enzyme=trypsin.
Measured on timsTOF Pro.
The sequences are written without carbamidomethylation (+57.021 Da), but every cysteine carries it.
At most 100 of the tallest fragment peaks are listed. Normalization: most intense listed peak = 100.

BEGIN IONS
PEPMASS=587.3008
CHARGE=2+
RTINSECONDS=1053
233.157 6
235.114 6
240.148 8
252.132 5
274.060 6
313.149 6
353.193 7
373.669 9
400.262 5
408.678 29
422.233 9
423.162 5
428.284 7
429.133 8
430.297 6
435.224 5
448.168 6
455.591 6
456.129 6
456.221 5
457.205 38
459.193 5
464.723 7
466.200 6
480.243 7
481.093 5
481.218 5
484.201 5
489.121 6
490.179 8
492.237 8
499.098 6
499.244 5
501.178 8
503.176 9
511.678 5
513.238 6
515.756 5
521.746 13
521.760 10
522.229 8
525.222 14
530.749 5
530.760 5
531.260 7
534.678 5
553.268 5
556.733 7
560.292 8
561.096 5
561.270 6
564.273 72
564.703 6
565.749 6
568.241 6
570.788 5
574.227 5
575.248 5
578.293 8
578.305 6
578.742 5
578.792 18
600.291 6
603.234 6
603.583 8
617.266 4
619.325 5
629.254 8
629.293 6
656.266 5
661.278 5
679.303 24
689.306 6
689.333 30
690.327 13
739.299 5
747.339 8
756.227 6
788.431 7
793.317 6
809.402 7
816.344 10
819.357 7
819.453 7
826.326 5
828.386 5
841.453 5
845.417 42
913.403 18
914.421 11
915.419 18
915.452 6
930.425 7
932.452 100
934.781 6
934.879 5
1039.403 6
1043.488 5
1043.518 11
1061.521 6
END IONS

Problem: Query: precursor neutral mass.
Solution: 1172.587 Da, calculated as (m/z − 1.00728) × 2.

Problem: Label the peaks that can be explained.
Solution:
400.262,y3 +RPK
560.292,y4 +C
689.333,y5 +E
845.417,y7 +GV
932.452,y8 +S
530.760,y9^2 +Q
915.419,y8-NH3
1043.488,y9-NH3
913.403,b8-NH3
457.205,b8-NH3^2
578.293,prec-H2O^2
578.792,prec-NH3^2

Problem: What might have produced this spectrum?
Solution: LQSGVECRPK 0.99

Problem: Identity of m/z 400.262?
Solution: The m/z 400.262 peak is y3, meaning the last 3 residues (RPK), charge 1+.

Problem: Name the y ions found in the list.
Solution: y3, y4, y5, y7, y8 and y9.

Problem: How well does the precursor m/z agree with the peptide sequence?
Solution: The calculated m/z comes out at 587.3059, for an error of -8.6 ppm.

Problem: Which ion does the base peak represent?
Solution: Ion y8 is the peak at m/z 932.452: the last 8 residues (SGVECRPK), charge 1+.